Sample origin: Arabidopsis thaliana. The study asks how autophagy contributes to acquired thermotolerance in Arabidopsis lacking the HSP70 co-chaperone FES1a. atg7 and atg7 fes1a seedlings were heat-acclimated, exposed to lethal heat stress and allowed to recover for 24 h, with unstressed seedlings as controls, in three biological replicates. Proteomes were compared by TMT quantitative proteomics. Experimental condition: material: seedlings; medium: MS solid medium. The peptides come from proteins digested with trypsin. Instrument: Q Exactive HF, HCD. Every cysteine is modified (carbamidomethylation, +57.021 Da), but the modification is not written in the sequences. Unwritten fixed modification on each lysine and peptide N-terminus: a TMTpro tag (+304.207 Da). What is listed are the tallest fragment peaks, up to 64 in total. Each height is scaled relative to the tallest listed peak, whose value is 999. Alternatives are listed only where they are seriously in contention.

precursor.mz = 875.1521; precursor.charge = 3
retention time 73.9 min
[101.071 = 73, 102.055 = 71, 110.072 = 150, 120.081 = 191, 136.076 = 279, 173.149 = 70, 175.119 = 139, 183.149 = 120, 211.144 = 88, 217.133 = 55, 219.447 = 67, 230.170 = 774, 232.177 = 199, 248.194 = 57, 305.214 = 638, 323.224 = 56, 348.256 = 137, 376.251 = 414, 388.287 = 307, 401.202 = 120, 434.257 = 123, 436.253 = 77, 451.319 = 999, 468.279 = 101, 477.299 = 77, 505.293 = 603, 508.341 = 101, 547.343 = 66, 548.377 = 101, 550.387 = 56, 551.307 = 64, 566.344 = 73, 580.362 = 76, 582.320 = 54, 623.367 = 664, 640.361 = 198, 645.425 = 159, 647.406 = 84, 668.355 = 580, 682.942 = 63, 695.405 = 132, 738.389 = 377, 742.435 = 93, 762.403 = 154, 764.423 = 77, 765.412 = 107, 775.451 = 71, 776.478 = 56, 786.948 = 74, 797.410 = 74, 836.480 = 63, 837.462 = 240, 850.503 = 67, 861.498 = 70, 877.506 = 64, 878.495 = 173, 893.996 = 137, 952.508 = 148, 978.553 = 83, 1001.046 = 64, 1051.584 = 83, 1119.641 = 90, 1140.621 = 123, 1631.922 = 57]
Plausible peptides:
1. AEYPIFDKVDVN(deam)GDK, almost certain, 99%
Modifications: deamidation on N12; Formula: C101[13C]21H190N20[15N]6O36; Precursor mass error: -0.7 ppm; Cleavages seen: 13 of 14
Fragment ions: imm. E 102.055; imm. F 120.081; imm. Y 136.076; int. PI-CO 183.149; int. PI 211.144; intact tag 305.214; a1 348.256; b1 376.251; y1 451.319; a2 477.299; b2 505.293; y2 566.344; y3 623.367; a3 640.361; int. DKV 647.406; b3 668.355; int. FDK 695.405; y4 738.389; y8 2+ 742.435; b4 765.412; b8 2+ 786.948; b9 2+ 836.480; y5 837.462; a5 850.503; b5 878.495; b10 2+ 893.996; y12 2+ 978.553; b12 2+ 1001.046; y13-NH3 2+ 1051.584